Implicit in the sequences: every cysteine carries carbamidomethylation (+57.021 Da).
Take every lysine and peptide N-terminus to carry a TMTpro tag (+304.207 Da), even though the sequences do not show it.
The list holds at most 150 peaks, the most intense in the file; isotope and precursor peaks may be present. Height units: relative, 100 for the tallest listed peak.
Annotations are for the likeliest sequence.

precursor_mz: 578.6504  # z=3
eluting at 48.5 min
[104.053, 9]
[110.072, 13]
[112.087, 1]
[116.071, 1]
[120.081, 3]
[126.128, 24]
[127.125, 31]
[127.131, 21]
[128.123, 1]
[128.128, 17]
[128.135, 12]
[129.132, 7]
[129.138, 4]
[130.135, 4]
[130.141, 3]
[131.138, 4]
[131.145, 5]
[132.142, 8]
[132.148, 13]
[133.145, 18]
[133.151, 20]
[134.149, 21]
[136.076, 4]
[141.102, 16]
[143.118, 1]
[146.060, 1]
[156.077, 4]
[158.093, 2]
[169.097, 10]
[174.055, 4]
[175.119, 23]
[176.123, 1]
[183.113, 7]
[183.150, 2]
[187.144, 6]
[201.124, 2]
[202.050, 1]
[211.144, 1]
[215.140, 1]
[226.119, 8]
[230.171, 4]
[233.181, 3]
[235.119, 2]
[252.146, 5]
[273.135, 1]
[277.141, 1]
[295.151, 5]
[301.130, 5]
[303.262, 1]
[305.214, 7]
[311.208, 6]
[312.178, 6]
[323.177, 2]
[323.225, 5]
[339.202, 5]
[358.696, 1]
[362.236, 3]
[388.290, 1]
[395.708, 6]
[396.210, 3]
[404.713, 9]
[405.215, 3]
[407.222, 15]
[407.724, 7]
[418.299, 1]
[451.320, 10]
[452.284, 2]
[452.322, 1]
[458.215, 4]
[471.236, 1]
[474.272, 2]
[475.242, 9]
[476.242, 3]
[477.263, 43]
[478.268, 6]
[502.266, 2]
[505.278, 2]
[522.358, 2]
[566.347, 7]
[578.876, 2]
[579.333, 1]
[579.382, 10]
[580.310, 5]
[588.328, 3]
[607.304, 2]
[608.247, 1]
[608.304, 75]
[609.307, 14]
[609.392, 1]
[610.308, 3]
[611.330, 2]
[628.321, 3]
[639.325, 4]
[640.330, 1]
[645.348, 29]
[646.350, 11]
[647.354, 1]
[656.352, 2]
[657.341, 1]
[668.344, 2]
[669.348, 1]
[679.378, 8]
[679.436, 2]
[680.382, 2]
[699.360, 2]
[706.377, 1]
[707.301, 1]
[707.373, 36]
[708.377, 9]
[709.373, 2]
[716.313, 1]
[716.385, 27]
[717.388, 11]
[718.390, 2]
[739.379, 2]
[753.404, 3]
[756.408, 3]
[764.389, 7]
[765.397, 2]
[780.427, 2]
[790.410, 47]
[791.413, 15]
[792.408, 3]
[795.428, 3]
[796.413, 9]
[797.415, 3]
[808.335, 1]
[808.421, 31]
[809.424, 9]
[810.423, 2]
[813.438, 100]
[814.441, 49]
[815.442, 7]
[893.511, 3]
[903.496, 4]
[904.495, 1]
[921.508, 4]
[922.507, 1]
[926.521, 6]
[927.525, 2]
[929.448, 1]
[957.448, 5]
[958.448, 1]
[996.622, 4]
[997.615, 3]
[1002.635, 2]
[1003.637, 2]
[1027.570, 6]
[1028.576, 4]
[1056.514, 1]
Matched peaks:
mz,ion
175.12,y1
312.18,y2
475.24,y3
588.33,y4
645.35,y5
323.18,y5^2
716.39,y6
358.70,y6^2
813.44,y7
407.22,y7^2
926.52,y8
1027.57,y9
362.24,b1
477.26,b2
608.30,b3
707.37,b4
808.42,b5
921.51,b6
158.09,y1-17
295.15,y2-17
458.22,y3-17
628.32,y5-17
699.36,y6-17
796.41,y7-17
505.28,y9-18^2
790.41,b5-18
903.50,b6-18
580.31,a3
679.38,a4
780.43,a5
893.51,a6
141.10,int PA-28
169.10,int PA
183.11,int VT-18
183.15,int LP-28
187.14,int TL-28
201.12,int VT
211.14,int LP
215.14,int TL
226.12,int PAG
273.14,int YH-28
301.13,int YH
339.20,int LPAG
405.22,int AGIY
471.24,int GIYH
502.27,int PAGIY
639.33,int PAGIYH
104.05,imm(M)
110.07,imm(H)
112.09,imm(R-17)
136.08,imm(Y)
305.21,cleaved tag
126.13,tag reporter
127.13,tag reporter
127.13,tag reporter
128.12,tag reporter
128.13,tag reporter
128.14,tag reporter
129.13,tag reporter
129.14,tag reporter
130.14,tag reporter
130.14,tag reporter
131.14,tag reporter
131.15,tag reporter
132.14,tag reporter
132.15,tag reporter
133.15,tag reporter
133.15,tag reporter
134.15,tag reporter
176.12,y1+i
407.72,y7^2+i
476.24,y3+i
478.27,b2+i
609.31,b3+i
610.31,b3+2i
640.33,int PAGIYH+i
646.35,y5+i
647.35,y5+2i
680.38,a4+i
708.38,b4+i
717.39,y6+i
718.39,y6+2i
791.41,b5-18+i
797.42,y7-17+i
809.42,b5+i
810.42,b5+2i
814.44,y7+i
815.44,y7+2i
904.50,b6-18+i
922.51,b6+i
927.53,y8+i
1028.58,y9+i
Putative peptide: GDMVTLPAGIYHR (secure, 99%)
Calculated monoisotopic mass: 1732.9255 Da
Precursor mass error: +2.2 ppm
Backbone bonds with an ion: 12 of 12
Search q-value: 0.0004
Measured neutral mass: 1732.929 Da
Order not fixed by the main ion series: none

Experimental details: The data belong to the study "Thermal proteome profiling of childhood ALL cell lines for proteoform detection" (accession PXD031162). The sample under study is from Homo sapiens. The sample: material: cells; health: childhood B cell precursor acute lymphoblastic leukemia; extract: soluble protein after heat treatment; fraction: 55. Digestion enzyme: trypsin. The instrument in this experiment was Q Exactive HF; ions were fragmented by HCD.